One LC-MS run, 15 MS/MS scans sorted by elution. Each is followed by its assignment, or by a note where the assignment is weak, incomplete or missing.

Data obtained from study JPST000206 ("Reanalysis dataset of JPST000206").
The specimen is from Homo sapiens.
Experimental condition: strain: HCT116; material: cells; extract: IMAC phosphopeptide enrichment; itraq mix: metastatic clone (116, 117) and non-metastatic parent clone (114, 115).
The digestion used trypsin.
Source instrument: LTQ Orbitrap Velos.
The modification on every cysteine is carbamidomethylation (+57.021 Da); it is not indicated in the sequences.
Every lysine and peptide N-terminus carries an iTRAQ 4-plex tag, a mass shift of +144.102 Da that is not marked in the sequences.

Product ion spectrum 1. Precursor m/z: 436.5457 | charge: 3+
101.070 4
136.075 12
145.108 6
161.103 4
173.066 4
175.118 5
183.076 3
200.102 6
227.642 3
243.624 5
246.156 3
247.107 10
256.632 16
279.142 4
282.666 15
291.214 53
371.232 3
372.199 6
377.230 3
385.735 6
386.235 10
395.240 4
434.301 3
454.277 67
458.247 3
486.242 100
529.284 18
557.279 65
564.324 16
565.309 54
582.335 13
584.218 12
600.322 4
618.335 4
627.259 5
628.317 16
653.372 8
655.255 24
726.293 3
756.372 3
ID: TGS[Phospho]NAAQYK (0.90); T[Phospho]GSNAAQYK (0.10)
Localization is not certain.
Calculated monoisotopic mass: 1306.6162 Da
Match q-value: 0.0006
Protein match: Actin filament-associated protein 1 (AFAP1, Q8N556)
Protein positions: 546-554
Peaks accounted for for the leading candidate:
y1	291.214
y2	454.277
y2++	227.642
y3	582.335
y4	653.372
b1	246.156
b4	584.218
b5	655.255
b6	726.293
y3-H2O	564.324
y3-NH3	565.309
b3-H3PO4	372.199
b4-H3PO4	486.242
b5-H3PO4	557.279
b6-H3PO4	628.317
b7-H3PO4	756.372
a5	627.259
internal AQ	200.102
imm. Q	101.070
imm. Y	136.075
whole tag	145.108

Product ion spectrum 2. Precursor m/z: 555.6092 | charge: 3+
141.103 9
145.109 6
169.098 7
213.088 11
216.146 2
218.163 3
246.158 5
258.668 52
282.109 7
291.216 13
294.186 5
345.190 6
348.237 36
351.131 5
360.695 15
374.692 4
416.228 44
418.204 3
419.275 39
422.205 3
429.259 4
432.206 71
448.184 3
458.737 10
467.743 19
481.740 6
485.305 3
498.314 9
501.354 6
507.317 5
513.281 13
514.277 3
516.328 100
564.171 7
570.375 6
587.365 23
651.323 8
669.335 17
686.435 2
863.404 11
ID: AEAPSS[Phospho]PDVAPAGK (0.85); AEAPS[Phospho]SPDVAPAGK (0.15)
Localization is not certain.
Calculated monoisotopic mass: 1663.8062 Da
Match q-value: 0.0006
Protein match: PHD and RING finger domain-containing protein 1 (PHRF1, Q9P1Y6)
Protein positions: 1355-1368
Peaks accounted for for the leading candidate:
y1	291.216
y2	348.237
y3	419.275
y4	516.328
y4++	258.668
y5	587.365
y5++	294.186
y6	686.435
b1	216.146
b2	345.190
b3	416.228
b4	513.281
y4-H2O	498.314
b6-H3PO4	669.335
internal AP-CO	141.103
internal AP	169.098
internal PD	213.088
internal PSS[Phospho]PD	564.171
whole tag	145.109

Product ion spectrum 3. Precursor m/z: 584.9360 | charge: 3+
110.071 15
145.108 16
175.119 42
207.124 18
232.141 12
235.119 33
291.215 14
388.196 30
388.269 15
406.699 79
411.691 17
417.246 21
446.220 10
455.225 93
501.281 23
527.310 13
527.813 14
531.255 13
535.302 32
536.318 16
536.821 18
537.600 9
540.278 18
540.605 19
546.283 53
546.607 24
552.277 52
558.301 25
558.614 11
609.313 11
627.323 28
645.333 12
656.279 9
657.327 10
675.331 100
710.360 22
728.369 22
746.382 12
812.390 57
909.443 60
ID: SS[Phospho]SLGSTPHEELER (0.55); SSS[Phospho]LGSTPHEELER (0.40)
Localization is not certain.
Protein match: Eukaryotic translation initiation factor 4E transporter (EIF4ENIF1, Q9NRA8)
Protein positions: 351-364
Peaks accounted for for the leading candidate:
y1	175.119
y3	417.246
y5	675.331
y6	812.390
y6++	406.699
y7	909.443
y7++	455.225
b1	232.141
b5	656.279
y5-H2O	657.327
y7-H2O++	446.220
b3-H3PO4	388.196
b4-H3PO4	501.281
b5-H3PO4	558.301
b6-H3PO4	645.333
b7-H3PO4	746.382
p-H3PO4+++	552.277
internal PH-CO	207.124
internal PH	235.119
imm. H	110.071
whole tag	145.108

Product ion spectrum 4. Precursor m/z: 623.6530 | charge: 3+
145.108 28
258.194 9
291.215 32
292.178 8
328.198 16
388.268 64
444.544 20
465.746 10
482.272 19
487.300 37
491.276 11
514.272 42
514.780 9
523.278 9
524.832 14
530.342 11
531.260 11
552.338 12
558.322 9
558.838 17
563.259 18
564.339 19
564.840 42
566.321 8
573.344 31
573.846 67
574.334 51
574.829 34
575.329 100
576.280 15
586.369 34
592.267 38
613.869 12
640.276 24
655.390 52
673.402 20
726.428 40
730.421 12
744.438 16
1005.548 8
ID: ITQVSAPPAGSM[Oxidation]T[Phospho]PK (0.80); ITQVSAPPAGS[Phospho]M[Oxidation]TPK (0.20)
Localization is not certain.
Protein match: PTB domain-containing engulfment adapter protein 1 (GULP1, Q9UBP9)
Protein positions: 196-210
Peaks accounted for for the leading candidate:
y1	291.215
y2	388.268
y9++	563.259
b1	258.194
b3	487.300
b4	586.369
b5	673.402
b6	744.438
y8-H3PO4++	465.746
y9-H3PO4++	514.272
y9-CH4SO++	531.260
b5-H2O	655.390
b6-H2O	726.428
whole tag	145.108

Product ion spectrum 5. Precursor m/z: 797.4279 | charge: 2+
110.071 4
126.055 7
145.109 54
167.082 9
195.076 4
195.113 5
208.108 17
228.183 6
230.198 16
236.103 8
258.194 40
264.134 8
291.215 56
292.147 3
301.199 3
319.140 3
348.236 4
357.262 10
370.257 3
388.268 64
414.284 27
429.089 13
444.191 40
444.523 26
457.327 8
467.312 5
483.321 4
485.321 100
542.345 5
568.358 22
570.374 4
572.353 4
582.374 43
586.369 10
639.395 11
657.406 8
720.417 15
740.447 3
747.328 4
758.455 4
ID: LVGATATSS[Phospho]PPPK (0.75); LVGATATS[Phospho]SPPPK (0.20)
Localization is not certain.
Protein match: UAP56-interacting factor (FYTTD1, Q96QD9)
Protein positions: 8-20
Peaks accounted for for the leading candidate:
y1	291.215
y2	388.268
y4	582.374
b1	258.194
b2	357.262
b3	414.284
b4	485.321
b5	586.369
b6	657.406
b7	758.455
y2-H2O	370.257
b4-H2O	467.312
b5-H2O	568.358
b6-H2O	639.395
b7-H2O	740.447
a1	230.198
a4	457.327
internal PP	195.113
whole tag	145.109

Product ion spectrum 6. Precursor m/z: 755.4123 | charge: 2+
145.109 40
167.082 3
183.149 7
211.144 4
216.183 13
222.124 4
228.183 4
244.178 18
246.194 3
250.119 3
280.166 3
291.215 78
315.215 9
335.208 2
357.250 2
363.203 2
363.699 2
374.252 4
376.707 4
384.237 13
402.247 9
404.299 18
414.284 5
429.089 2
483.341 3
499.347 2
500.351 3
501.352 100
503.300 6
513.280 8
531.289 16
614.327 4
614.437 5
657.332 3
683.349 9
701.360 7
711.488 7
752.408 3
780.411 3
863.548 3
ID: VASETS[Phospho]PLPLK (0.75); VASET[Phospho]SPLPLK (0.20)
Localization is not certain.
Protein match: GRB2-associated and regulator of MAPK protein 1 (GAREM1, Q9H706)
Protein positions: 737-747
Peaks accounted for for the leading candidate:
y1	291.215
y2	404.299
y3	501.352
y4	614.437
y5	711.488
b1	244.178
b2	315.215
b3	402.247
b4	531.289
y3-H2O	483.341
b3-H2O	384.237
b4-H2O	513.280
b5-H2O	614.327
b6-H3PO4	701.360
a1	216.183
a3	374.252
internal PL-CO	183.149
internal PL	211.144
whole tag	145.109

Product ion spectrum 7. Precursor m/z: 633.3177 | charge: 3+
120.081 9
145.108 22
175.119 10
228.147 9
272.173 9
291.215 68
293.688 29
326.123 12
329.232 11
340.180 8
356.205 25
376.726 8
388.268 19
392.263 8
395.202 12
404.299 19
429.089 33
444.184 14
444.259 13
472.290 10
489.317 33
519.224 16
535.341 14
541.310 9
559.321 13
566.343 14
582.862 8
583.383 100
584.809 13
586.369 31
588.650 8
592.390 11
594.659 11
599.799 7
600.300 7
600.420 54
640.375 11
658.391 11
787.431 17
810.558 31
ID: VLDSVEAGDTT[Phospho]PPTK (0.70); VLDSVEAGDT[Phospho]TPPTK (0.30)
Localization is not certain.
Protein match: Phosphatase and actin regulator 4 (PHACTR4, Q8IZ21)
Protein positions: 18-32
Peaks accounted for for the leading candidate:
y1	291.215
y2	392.263
y3	489.317
y4	586.369
y4++	293.688
b3	472.290
b4	559.321
b5	658.391
b6	787.431
b4-H2O	541.310
b5-H2O	640.375
whole tag	145.108

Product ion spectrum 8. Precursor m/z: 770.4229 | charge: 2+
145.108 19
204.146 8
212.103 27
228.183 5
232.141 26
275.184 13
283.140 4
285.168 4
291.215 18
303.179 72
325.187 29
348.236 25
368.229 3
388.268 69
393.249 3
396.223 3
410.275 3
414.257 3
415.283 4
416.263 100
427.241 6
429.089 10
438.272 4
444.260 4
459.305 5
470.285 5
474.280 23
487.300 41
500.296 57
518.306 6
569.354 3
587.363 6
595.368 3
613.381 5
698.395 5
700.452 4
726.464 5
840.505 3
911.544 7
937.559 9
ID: SALAPNLLTS[Phospho]GK (0.50); SALAPNLLT[Phospho]SGK (0.50)
Localization is not certain.
Protein match: DNA-directed RNA polymerase I subunit RPA34 (POLR1G, O15446)
Protein positions: 163-174
Peaks accounted for for the leading candidate:
y1	291.215
y2	348.236
b1	232.141
b2	303.179
b3	416.263
b4	487.300
b6	698.395
y4-H3PO4	518.306
b2-H2O	285.168
a1	204.146
a2	275.184
a3	388.268
a4	459.305
internal PN	212.103
internal APN	283.140
internal PNL	325.187
internal LAPN	396.223
internal PNLL	438.272
whole tag	145.108

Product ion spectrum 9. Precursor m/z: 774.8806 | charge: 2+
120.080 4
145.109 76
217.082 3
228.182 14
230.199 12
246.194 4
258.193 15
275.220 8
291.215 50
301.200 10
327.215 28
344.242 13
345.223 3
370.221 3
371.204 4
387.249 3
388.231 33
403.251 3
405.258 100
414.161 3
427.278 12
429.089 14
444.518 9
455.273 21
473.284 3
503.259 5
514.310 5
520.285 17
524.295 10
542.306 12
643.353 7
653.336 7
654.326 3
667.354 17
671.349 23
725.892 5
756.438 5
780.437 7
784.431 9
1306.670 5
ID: ISQS[Phospho]ELFDNK (0.90); IS[Phospho]QSELFDNK (0.05)
Localization is not certain.
Calculated monoisotopic mass: 1547.7476 Da
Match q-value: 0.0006
Protein match: Disks large-associated protein 5 (DLGAP5, Q15398)
Protein positions: 786-795
Peaks accounted for for the leading candidate:
y1	291.215
y2	405.258
y3	520.285
y4	667.354
y5	780.437
b1	258.193
b2	345.223
b3	473.284
y2-H2O	387.249
y2-NH3	388.231
y3-NH3	503.259
b2-H2O	327.215
b3-H2O	455.273
b4-H3PO4	542.306
b5-H3PO4	671.349
b6-H3PO4	784.431
a1	230.199
p-H3PO4++	725.892
imm. F	120.080
whole tag	145.109

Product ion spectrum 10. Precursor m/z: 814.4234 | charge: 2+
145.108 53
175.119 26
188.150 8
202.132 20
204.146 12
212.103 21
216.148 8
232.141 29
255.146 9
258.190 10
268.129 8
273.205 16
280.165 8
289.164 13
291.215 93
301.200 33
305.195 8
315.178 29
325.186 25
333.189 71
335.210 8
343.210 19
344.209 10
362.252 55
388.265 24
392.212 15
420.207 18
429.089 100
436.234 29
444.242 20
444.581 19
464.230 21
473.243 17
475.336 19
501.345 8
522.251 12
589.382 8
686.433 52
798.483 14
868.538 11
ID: STMPTS[Phospho]LPNLAK (0.75); STMPT[Phospho]SLPNLAK (0.25)
Localization is not certain.
Protein match: Neurogenic locus notch homolog protein 2 (NOTCH2, Q04721)
Protein positions: 2110-2121
Peaks accounted for for the leading candidate:
y1	291.215
y2	362.252
y3	475.336
y4	589.382
y5	686.433
b1	232.141
b2	333.189
b3	464.230
y1-H2O	273.205
y7-H3PO4	868.538
b2-H2O	315.178
a1	204.146
a2	305.195
a3	436.234
internal PN	212.103
internal LPN	325.186
whole tag	145.108

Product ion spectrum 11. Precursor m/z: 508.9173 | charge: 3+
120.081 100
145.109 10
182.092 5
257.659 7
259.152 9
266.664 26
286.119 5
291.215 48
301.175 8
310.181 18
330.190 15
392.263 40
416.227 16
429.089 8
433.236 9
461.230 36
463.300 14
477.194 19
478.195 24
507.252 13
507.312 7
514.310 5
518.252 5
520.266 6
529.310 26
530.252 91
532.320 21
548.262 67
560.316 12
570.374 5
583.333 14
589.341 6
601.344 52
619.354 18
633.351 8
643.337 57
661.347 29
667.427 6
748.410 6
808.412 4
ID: NAMSIFSS[Phospho]ATK (0.95)
Calculated monoisotopic mass: 1523.7299 Da
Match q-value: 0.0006
Protein match: Mediator of RNA polymerase II transcription subunit 13-like (MED13L, Q71F56)
Protein positions: 770-780
Peaks accounted for:
y1	291.215
y2	392.263
y3	463.300
b1	259.152
b2	330.190
b3	461.230
b4	548.262
b5	661.347
b6	808.412
y4-H3PO4	532.320
y4-H3PO4++	266.664
y5-H3PO4	619.354
y5-H3PO4++	310.181
b4-H2O	530.252
b5-H2O	643.337
a3	433.236
a4	520.266
a5	633.351
imm. F	120.081
whole tag	145.109

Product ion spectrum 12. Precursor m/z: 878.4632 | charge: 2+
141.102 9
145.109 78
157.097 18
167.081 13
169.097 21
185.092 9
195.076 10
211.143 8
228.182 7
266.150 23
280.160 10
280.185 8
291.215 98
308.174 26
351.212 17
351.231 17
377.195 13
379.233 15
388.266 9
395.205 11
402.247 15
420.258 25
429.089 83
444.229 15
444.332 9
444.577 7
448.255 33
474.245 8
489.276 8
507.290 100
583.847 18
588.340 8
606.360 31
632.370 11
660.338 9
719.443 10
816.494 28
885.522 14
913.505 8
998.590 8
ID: YSPPAIS[Phospho]PLVSEK (0.99)
Calculated monoisotopic mass: 1754.9099 Da
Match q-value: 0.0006
Protein match: Ubiquitin carboxyl-terminal hydrolase 10 (USP10, Q14694)
Protein positions: 364-376
Peaks accounted for:
y1	291.215
y2	420.258
y3	507.290
y4	606.360
y5	719.443
y6	816.494
b1	308.174
b2	395.205
y2-H2O	402.247
y3-H2O	489.276
y7-H3PO4	885.522
y10-H3PO4++	583.847
y11-H3PO4++	632.370
b2-H2O	377.195
b3-H2O	474.245
internal PA-CO	141.102
internal SP-CO	157.097
internal SP-H2O	167.081
internal PA	169.097
internal SP	185.092
internal PL	211.143
internal PPA	266.150
internal PPAI	379.233
whole tag	145.109

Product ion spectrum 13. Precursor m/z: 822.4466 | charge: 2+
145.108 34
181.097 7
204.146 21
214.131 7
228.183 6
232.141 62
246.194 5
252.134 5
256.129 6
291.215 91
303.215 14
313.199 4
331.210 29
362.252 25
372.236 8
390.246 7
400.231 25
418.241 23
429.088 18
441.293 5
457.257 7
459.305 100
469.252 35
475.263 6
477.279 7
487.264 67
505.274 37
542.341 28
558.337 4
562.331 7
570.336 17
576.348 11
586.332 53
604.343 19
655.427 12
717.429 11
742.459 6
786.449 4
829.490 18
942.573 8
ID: SVSSVLSSLT[Phospho]PAK (0.98)
Calculated monoisotopic mass: 1642.8786 Da
Protein match: Metastasis-associated protein MTA1 (MTA1, Q13330)
Protein positions: 555-567
Peaks accounted for:
y1	291.215
y2	362.252
y3	459.305
b1	232.141
b2	331.210
b3	418.241
b4	505.274
b5	604.343
b6	717.429
y3-H2O	441.293
y4-H3PO4	542.341
y5-H3PO4	655.427
y6-H3PO4	742.459
y7-H3PO4	829.490
y8-H3PO4	942.573
b2-H2O	313.199
b3-H2O	400.231
b4-H2O	487.264
b5-H2O	586.332
b7-H2O	786.449
a1	204.146
a2	303.215
a3	390.246
a4	477.279
a5	576.348
whole tag	145.108

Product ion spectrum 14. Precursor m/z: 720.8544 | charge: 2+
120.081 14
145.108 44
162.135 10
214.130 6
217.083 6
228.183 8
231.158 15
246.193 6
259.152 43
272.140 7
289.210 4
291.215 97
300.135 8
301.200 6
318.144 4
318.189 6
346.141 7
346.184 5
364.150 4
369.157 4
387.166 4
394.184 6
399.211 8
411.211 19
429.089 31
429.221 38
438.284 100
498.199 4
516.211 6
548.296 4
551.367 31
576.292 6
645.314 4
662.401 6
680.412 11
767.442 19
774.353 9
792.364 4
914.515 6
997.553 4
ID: NST[Phospho]FSEIFK (0.98)
Calculated monoisotopic mass: 1439.6941 Da
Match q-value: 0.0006
Protein match: Transketolase (TKT, P29401)
Protein positions: 344-352
Peaks accounted for:
y1	291.215
y2	438.284
y3	551.367
y4	680.412
y5	767.442
y6	914.515
b1	259.152
b2	346.184
y4-H2O	662.401
y7-H3PO4	997.553
b3-H3PO4	429.221
b4-H3PO4	576.292
b6-H3PO4	792.364
a1	231.158
a2	318.189
internal SE	217.083
internal FSE-H2O	346.141
internal FSE	364.150
imm. F	120.081
whole tag	145.108

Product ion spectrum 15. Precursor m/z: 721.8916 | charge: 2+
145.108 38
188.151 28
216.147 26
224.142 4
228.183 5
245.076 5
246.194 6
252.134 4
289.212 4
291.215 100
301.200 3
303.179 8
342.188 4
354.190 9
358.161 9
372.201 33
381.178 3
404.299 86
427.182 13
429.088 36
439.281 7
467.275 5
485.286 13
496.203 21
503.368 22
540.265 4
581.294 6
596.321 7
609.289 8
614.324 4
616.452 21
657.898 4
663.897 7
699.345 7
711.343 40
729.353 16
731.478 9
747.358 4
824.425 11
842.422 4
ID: ASS[Phospho]LEDLVLK (0.98)
Calculated monoisotopic mass: 1441.7673 Da
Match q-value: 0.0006
Protein match: Superkiller complex protein 2 (SKIC2, Q15477)
Protein positions: 254-263
Peaks accounted for:
y1	291.215
y2	404.299
y3	503.368
y4	616.452
y5	731.478
y9++	614.324
b1	216.147
b2	303.179
b3-H3PO4	372.201
b4-H3PO4	485.286
b6-H3PO4	729.353
a1	188.151
internal ED	245.076
internal LED	358.161
whole tag	145.108